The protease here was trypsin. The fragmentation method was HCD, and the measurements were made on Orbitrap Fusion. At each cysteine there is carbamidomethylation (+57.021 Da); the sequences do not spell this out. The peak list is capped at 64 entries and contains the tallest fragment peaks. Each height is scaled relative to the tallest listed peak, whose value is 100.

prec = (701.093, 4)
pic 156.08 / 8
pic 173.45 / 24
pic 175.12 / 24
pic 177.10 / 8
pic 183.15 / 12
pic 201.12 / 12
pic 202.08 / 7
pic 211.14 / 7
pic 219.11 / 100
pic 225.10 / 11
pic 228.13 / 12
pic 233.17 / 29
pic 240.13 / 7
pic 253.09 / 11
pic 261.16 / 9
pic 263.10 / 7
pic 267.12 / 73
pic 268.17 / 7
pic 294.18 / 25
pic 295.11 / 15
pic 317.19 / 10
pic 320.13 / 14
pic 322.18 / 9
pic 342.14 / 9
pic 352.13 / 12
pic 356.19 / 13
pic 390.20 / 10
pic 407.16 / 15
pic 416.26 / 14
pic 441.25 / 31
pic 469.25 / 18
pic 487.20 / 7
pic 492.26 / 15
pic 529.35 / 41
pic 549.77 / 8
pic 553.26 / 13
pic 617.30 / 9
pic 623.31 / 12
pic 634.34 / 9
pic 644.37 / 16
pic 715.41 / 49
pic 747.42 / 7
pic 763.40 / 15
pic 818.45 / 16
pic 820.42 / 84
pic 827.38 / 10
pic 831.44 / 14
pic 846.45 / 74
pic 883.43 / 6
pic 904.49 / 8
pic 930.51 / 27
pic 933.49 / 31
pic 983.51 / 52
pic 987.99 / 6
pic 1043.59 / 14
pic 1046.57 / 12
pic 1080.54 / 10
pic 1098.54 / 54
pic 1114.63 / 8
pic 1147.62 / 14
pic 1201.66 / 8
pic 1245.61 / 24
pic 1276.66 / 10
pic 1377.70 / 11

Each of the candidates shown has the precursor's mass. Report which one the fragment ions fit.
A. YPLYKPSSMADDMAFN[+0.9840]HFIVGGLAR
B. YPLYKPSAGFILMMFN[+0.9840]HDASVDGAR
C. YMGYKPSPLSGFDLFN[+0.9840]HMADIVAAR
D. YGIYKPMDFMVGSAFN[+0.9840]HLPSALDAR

The peptide is YMGYKPSPLSGFDLFN[+0.9840]HMADIVAAR (C).

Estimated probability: 0.99
Identified fragments:
175.12  y1
183.15  PL-CO internal
201.12  LS internal
211.14  PL internal
225.10  N[+0.9840]H-CO internal
233.17  LF-CO internal
253.09  N[+0.9840]H internal
261.16  LF internal
263.10  FD internal
267.12  a2
295.11  b2
317.19  y3
320.13  GFD internal
352.13  b3
407.16  SGFD internal
416.26  y4
492.26  y9++
529.35  y5
549.77  y10++
617.30  PLSGFD internal
623.31  y11++
644.37  y6
715.41  y7
827.38  b7
846.45  y8
983.51  y9
987.99  y18++
1098.54  y10
1245.61  y11